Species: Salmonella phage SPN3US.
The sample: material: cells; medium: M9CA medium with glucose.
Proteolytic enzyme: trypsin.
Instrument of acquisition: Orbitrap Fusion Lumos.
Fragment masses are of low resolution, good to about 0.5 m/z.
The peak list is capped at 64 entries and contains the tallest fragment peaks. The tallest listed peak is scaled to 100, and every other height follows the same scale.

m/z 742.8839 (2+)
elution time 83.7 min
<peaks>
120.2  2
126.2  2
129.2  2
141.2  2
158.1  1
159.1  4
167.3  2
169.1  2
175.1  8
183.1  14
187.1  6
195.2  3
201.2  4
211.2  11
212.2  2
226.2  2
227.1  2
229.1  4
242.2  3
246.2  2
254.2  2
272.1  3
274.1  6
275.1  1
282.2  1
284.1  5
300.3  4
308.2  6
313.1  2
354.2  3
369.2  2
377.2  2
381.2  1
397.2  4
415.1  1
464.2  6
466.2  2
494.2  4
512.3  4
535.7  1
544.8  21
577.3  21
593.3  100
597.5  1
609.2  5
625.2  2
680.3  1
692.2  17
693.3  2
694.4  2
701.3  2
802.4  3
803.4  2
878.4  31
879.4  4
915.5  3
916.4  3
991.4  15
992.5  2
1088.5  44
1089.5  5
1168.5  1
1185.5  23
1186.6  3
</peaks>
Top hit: ADIPPLWDLSMAR, probability 99%
Modified residues: none | Calculated monoisotopic mass: 1483.7493 Da | Precursor error: +2.6 ppm | Explained intensity: 74% | Cleavages seen: 10 of 12 | Species: Salmonella phage | Measured neutral mass: 1483.753 Da
Peak assignments:
* 169.1 = b2-H2O
* 175.1 = y1
* 187.1 = b2
* 229.1 = y2-NH3
* 272.1 = a3
* 282.2 = b3-H2O
* 300.3 = b3
* 369.2 = a4
* 377.2 = y3
* 397.2 = b4
* 464.2 = y4
* 466.2 = a5
* 494.2 = b5
* 544.8 = y9 2+
* 577.3 = y5
* 593.3 = y10 2+
* 692.2 = y6
* 693.3 = y6 isotope
* 878.4 = y7
* 879.4 = y7 isotope
* 991.4 = y8
* 992.5 = y8 isotope
* 1088.5 = y9
* 1089.5 = y9 isotope
* 1185.5 = y10
* 1186.6 = y10 isotope